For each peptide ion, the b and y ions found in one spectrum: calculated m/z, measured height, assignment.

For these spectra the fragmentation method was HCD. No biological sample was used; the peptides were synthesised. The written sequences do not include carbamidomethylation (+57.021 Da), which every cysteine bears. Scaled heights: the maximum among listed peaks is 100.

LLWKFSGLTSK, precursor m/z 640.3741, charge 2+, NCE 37
• mz[739.3985] = 100 = y7
• mz[867.4935] = 53 = y8
• mz[592.3301] = 38 = y6
• mz[147.1128] = 33 = y1
• mz[234.1448] = 33 = y2
• mz[335.1925] = 33 = y3
• mz[434.2504] = 32 = y8 2+
• mz[1053.5728] = 29 = y9
• mz[505.2980] = 25 = y5
• mz[227.1754] = 19 = b2
• mz[527.2900] = 11 = y9 2+
• mz[448.2766] = 5 = y4
• mz[413.2547] = 4 = b3
• mz[688.4181] = 4 = b5
• mz[832.4716] = 4 = b7
• mz[583.8320] = 3 = y10 2+
• mz[1166.6569] = 3 = y10

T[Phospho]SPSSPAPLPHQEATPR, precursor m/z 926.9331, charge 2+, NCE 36
• mz[935.4694] = 100 = y8
• mz[1145.6062] = 81 = y10
• mz[1313.6960] = 65 = y12
• mz[573.2991] = 28 = y5
• mz[1487.7601] = 28 = y14
• mz[468.2383] = 25 = y8 2+
• mz[657.3517] = 14 = y12 2+
• mz[701.3577] = 14 = y6
• mz[792.9101] = 14 = y15 2+
• mz[1400.7281] = 14 = y13
• mz[1216.6433] = 13 = y11
• mz[272.1717] = 11 = y2
• mz[444.2565] = 9 = y4
• mz[700.8677] = 7 = y13 2+
• mz[838.4166] = 7 = y7
• mz[1048.5535] = 7 = y9
• mz[373.2194] = 5 = y3
• mz[1584.8129] = 5 = y15
• mz[175.1190] = 4 = y1
• mz[608.8253] = 4 = y11 2+
• mz[836.4261] = 4 = y16 2+
• mz[524.7803] = 3 = y9 2+

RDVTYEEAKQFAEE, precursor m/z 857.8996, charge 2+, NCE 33
• mz[964.4371] = 100 = b8
• mz[893.4000] = 78 = b7
• mz[1092.5320] = 76 = b9
• mz[610.7990] = 72 = b10 2+
• mz[764.3574] = 42 = b6
• mz[684.3331] = 39 = b11 2+
• mz[635.3148] = 23 = b5
• mz[1220.5906] = 20 = b10
• mz[719.8517] = 18 = b12 2+
• mz[472.2514] = 15 = b4
• mz[272.1353] = 14 = b2
• mz[784.3730] = 14 = b13 2+
• mz[277.1030] = 12 = y2
• mz[371.2037] = 10 = b3
• mz[495.2086] = 9 = y4
• mz[751.3621] = 8 = y6
• mz[148.0604] = 6 = y1
• mz[623.2672] = 6 = y5
• mz[822.3992] = 6 = y7
• mz[546.7697] = 4 = b9 2+
• mz[447.2036] = 3 = b7 2+
• mz[1367.6591] = 3 = b11
• mz[951.4418] = 2 = y8
• mz[1438.6962] = 2 = b12
• mz[482.7222] = 1 = b8 2+

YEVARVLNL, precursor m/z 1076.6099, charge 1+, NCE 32
• mz[784.5040] = 100 = y7
• mz[619.3198] = 60 = b5
• mz[945.5153] = 52 = b8
• mz[293.1132] = 40 = b2
• mz[392.1816] = 36 = b3
• mz[831.4723] = 18 = b7
• mz[718.3882] = 14 = b6
• mz[463.2187] = 13 = b4
• mz[685.4355] = 10 = y6
• mz[614.3984] = 9 = y5
• mz[246.1448] = 8 = y2
• mz[913.5466] = 7 = y8
• mz[359.2289] = 5 = y3

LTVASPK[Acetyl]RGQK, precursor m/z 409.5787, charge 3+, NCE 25
• mz[506.7986] = 100 = y9 2+
• mz[557.3224] = 71 = y10 2+
• mz[457.2643] = 44 = y8 2+
• mz[421.7458] = 28 = y7 2+
• mz[378.2298] = 17 = y6 2+
• mz[215.1390] = 15 = b2
• mz[755.4523] = 12 = y6
• mz[842.4843] = 9 = y7
• mz[913.5214] = 7 = y8
• mz[147.1128] = 2 = y1

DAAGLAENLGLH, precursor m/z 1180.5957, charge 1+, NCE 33
• mz[156.0768] = 100 = y1
• mz[326.1823] = 67 = y3
• mz[428.2140] = 51 = b5
• mz[315.1299] = 49 = b4
• mz[553.3093] = 48 = y5
• mz[439.2664] = 47 = y4
• mz[499.2511] = 26 = b6
• mz[682.3519] = 26 = y6
• mz[753.3890] = 26 = y7
• mz[855.4207] = 26 = b9
• mz[628.2937] = 25 = b7
• mz[269.1608] = 22 = y2
• mz[912.4421] = 16 = b10
• mz[923.4945] = 15 = y9
• mz[742.3366] = 14 = b8
• mz[1065.5687] = 10 = y11
• mz[994.5316] = 8 = y10
• mz[258.1085] = 7 = b3
• mz[1025.5262] = 7 = b11
• mz[866.4730] = 6 = y8
• mz[187.0713] = 3 = b2